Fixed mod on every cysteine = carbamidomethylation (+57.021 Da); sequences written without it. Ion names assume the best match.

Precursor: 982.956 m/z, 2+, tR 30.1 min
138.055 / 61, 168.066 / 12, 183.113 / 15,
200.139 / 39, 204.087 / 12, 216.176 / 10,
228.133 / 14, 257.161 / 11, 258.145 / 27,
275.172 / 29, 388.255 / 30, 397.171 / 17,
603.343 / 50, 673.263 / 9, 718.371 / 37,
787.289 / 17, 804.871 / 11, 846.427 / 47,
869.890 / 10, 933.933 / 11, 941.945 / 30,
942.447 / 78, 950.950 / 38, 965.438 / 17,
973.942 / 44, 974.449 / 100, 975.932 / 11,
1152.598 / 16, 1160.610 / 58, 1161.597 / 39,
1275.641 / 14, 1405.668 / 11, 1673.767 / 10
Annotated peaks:
y2 275.172
y3 388.255
y5 603.343
y6 718.371
y7 846.427
y9 1160.610
y10 1275.641
y13 2+ 804.871
b2 228.133
y2-H2O 257.161
y2-NH3 258.145
y14-CH4SO 1673.767
b4-NH3 397.171
b6-NH3 673.263
b7-H2O 787.289
a2 200.139
parent-CH4SO 2+ 950.950
parent-H2O 2+ 973.942
parent-NH3 2+ 974.449
Hits: {"QVEGM[Oxidation]EDWKQDSQLQK": "99%"}
Mods: oxidation on M5
Formula: C82H129N23O31S
Calculated monoisotopic mass: 1963.8946 Da
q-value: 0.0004
Species: Homo sapiens
Observed mass: 1963.897 Da

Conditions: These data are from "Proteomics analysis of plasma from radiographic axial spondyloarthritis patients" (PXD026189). The sample was taken from Homo sapiens. Experimental condition: material: depleted plasma; treatment: adalimumab; clinical group: axial spondyloarthritis, responder. Proteins were cut into peptides with trypsin. The mass spectrometer was Q Exactive HF.